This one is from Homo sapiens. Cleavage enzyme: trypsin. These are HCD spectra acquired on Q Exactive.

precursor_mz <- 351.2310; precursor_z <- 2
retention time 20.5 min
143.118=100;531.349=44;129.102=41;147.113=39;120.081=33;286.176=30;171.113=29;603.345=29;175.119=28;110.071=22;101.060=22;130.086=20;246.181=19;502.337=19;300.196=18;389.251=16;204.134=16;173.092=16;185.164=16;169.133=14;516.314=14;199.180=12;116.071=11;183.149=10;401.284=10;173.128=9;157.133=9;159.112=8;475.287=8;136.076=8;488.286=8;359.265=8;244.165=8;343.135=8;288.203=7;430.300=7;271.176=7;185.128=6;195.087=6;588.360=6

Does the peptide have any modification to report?
Nope.

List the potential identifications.
AVTALVK
Estimated confidence: strong, 90%
Lower-ranked matches: ILTGLGK, very weak, 5%

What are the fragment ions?
y1-18 at 129.10 | y1-17 at 130.09 | a2 at 143.12 | y1 at 147.11 | b2 at 171.11 | a3 at 244.17 | y2 at 246.18 | TAL internal at 286.18 | y3 at 359.27 | y4 at 430.30 | y5 at 531.35